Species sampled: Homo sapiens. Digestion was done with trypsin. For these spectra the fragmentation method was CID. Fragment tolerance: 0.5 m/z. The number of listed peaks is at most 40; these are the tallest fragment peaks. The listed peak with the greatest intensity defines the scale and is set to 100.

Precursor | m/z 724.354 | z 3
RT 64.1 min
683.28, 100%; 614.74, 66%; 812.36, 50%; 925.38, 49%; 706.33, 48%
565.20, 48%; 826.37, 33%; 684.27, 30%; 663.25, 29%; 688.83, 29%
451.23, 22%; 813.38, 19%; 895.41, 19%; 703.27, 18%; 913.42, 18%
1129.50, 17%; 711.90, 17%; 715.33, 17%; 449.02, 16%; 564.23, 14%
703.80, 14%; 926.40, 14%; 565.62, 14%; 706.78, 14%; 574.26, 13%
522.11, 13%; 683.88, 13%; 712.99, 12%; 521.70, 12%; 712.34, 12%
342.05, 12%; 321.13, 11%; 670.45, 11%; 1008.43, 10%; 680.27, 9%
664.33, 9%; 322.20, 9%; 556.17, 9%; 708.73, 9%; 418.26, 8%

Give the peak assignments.
683.28 = y6; 812.36 = y7 +E; 925.38 = y8 +L; 556.17 = y10++ +SV; 564.23 = b3 +(+304.21)-SGD; 663.25 = b4 +V; 826.37 = b5 +Y; 913.42 = b6 +S; 574.26 = b8++ +FS; 680.27 = b10++ +VL; 895.41 = b6-H2O; 1129.50 = b8-H2O; 565.20 = b8-H2O++; 614.74 = b9-H2O++; 664.33 = b4 isotope; 813.38 = y7 isotope; 926.40 = y8 isotope

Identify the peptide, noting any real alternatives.
(+304.21)-SGDVYSFSVLEPHGC(+57.02)GR [99%]

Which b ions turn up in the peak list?
b3, b4, b5, b6, b8 and b10.